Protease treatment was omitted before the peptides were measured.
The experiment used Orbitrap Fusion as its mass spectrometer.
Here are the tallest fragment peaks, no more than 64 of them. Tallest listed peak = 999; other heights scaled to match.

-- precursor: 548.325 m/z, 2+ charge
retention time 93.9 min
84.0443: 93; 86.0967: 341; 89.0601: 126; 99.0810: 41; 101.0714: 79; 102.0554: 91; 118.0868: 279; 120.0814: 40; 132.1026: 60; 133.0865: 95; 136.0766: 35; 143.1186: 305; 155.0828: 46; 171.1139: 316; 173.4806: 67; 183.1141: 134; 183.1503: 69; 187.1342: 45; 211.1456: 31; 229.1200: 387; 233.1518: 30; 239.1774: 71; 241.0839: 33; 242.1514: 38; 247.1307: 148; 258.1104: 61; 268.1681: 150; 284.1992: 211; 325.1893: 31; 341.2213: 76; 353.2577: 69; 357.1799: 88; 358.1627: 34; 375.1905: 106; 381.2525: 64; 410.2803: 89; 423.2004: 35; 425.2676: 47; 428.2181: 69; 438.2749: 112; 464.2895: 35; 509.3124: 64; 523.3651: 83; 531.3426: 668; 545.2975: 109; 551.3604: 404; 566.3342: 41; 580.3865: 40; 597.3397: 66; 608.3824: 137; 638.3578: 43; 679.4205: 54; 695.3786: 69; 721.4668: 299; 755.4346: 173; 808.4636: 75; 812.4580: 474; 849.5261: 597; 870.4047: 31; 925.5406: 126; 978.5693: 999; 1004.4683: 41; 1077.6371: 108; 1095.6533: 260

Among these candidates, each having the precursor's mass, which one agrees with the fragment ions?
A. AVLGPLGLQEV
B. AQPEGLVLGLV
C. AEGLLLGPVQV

The answer is A. Matched b and y ions by option: 16 for A, 4 for B and 3 for C.

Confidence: confident
Annotation: 118.0868 is y1+ | 247.1307 is y2+ | 375.1905 is y3+ | 545.2975 is y5+ | 755.4346 is y7+ | 812.4580 is y8+ | 925.5406 is y9+ | 171.1139 is b2+ | 284.1992 is b3+ | 341.2213 is b4+ | 438.2749 is b5+ | 551.3604 is b6+ | 608.3824 is b7+ | 721.4668 is b8+ | 849.5261 is b9+ | 978.5693 is b10+ | 229.1200 is y2-H2O+ | 357.1799 is y3-H2O+ | 358.1627 is y3-NH3+ | 143.1186 is a2+ | 410.2803 is a5+ | 523.3651 is a6+ | 580.3865 is a7+ | 1095.6533 is precursor+ | 155.0828 is GP internal | 183.1503 is PL-CO internal | 211.1456 is PL internal | 242.1514 is LQ internal | 258.1104 is QE internal | 268.1681 is LGP internal | 325.1893 is GPLG internal | 381.2525 is LGPL internal | 428.2181 is GLQE internal | 509.3124 is PLGLQ internal | 638.3578 is PLGLQE internal | 84.0443 is imm(E-H2O) | 86.0967 is imm(L/I) | 101.0714 is imm(Q) | 102.0554 is imm(E)